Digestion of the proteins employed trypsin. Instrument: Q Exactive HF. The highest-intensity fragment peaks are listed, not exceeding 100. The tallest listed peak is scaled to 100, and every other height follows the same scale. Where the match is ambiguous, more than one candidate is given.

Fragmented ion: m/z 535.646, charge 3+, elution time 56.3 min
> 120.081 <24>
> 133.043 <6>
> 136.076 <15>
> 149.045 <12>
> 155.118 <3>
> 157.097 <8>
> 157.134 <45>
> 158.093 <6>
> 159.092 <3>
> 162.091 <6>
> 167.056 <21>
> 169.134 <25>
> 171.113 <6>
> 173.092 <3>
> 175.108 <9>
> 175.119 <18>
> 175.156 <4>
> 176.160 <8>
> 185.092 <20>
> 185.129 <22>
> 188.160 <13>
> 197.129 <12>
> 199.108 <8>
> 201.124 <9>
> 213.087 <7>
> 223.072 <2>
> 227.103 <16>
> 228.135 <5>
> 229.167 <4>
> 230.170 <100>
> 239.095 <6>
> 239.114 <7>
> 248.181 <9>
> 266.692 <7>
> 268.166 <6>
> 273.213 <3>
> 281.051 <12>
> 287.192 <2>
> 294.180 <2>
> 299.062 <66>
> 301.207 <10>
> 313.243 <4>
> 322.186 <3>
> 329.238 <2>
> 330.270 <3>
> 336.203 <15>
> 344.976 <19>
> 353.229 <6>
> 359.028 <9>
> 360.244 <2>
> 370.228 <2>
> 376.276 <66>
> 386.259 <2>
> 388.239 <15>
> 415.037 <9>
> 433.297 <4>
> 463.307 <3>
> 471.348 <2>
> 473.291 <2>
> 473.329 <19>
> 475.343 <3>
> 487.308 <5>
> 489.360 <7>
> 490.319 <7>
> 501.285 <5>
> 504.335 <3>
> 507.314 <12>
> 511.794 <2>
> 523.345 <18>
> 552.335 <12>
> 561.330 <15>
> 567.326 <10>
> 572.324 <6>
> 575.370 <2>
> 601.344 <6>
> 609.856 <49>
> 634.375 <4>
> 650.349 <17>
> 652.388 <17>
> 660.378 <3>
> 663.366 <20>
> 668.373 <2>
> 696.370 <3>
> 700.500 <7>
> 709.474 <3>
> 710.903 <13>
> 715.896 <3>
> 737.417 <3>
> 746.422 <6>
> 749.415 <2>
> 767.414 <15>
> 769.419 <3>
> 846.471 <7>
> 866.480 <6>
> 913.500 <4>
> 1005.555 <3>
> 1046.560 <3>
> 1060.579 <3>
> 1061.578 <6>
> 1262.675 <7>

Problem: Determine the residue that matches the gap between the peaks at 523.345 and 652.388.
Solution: The gap is 129.043, which matches glutamate (E), residue mass 129.043.

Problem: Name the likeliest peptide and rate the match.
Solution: LATTPVRVDEFK(tmt) - confident, 99%

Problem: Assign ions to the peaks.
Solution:
Imm-F: 120.081
a2: 157.134
b2: 185.129
whole tag: 230.170
b3-H2O: 268.166
internal-PVR: 353.229
b7++: 370.228
y1: 376.276
y6++: 511.794
y2: 523.345
y7++: 561.330
internal-PVRVD: 567.326
y8-NH3++: 601.344
y8++: 609.856
y3-H2O: 634.375
y3: 652.388
y9++: 660.378
internal-PVRVDE: 696.370
y10++: 710.903
y11-H2O++: 737.417
y11++: 746.422
y4: 767.414
y5: 866.480
y6-NH3: 1005.555